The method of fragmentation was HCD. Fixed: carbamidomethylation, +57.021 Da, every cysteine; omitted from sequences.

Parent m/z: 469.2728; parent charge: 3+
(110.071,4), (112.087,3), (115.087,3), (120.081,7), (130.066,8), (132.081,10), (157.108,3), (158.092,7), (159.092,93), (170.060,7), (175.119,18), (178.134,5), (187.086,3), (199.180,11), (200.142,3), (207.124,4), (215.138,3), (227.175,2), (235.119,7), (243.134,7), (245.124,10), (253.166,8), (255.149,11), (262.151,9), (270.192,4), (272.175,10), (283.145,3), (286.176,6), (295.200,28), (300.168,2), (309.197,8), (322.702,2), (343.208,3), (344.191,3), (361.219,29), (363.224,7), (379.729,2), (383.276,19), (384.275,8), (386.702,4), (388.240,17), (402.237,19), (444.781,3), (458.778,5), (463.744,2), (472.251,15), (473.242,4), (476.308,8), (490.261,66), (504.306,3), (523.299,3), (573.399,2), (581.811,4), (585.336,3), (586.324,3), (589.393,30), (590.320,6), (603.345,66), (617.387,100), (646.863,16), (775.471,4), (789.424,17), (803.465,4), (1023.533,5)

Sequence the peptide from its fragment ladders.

Since the precursor at m/z 469.2728 has charge 3+, its neutral mass is 1404.797 Da.

y ladder as read from the C-terminus, with water plus a proton (19.018) as the base:
y1 175.119: +156.101 = R
y2 262.151: +87.032 = S
y3 361.219: +99.068 = V
y4 490.261: +129.042 = E
y5 603.345: +113.084 = L/I
y6 789.424: +186.079 = W
y8 1023.533: +234.109 = perhaps A + Y, or F + S, or H + P (order unknown)
From the last y ion to the whole peptide (MH+): 382.27 = unidentified residues

b ions in order from the N-terminus, measured from a proton (1.007):
b2 227.175: +226.168 = maybe L/I + L/I
b3 383.276: +156.101 = R
b5 617.387: +234.111 = perhaps A + Y, or F + S, or H + P (order unknown)
b6 803.465: +186.078 = W

What the steps support is <gap 226.168>R<gap 234.111>WLEVSR; they leave the rest open. L is written for L/I.

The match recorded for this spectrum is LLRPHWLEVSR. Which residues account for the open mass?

The gap of 226.168 is LL, calculated 226.168.
The gap of 234.111 is PH, calculated 234.112.
Peptide mass: 1404.799 Da (calculated).

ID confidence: 0.99
Marked peaks:
m/z 617.387: b5
m/z 159.092: imm W
m/z 490.261: y4
m/z 603.345: y5
m/z 589.393: a5
m/z 361.219: y3
m/z 383.276: b3
m/z 402.237: b6(2+)
m/z 175.119: y1
m/z 789.424: y6
m/z 646.863: y10(2+)
m/z 472.251: y4-H2O
m/z 199.180: a2
m/z 245.124: y2-NH3
m/z 272.175: int(WL-CO)
m/z 262.151: y2
m/z 309.197: b5(2+)
m/z 235.119: int(PH)
m/z 243.134: int(LE)
m/z 158.092: y1-NH3
m/z 590.320: y9(2+)
m/z 1023.533: y8
m/z 458.778: b7(2+)
m/z 386.702: y6-NH3(2+)
m/z 803.465: b6
m/z 110.071: imm H
m/z 270.192: int(LR)
m/z 581.811: y9-NH3(2+)
m/z 207.124: int(PH-CO)
m/z 775.471: a6
m/z 344.191: y3-NH3
m/z 112.087: imm R-NH3
m/z 523.299: b8(2+)
m/z 343.208: y3-H2O
m/z 585.336: y5-H2O
m/z 215.138: int(LE-CO)
m/z 157.108: y1-H2O
m/z 586.324: y5-NH3
m/z 504.306: int(LRPH)
m/z 300.168: int(WL)
m/z 227.175: b2
m/z 463.744: y7(2+)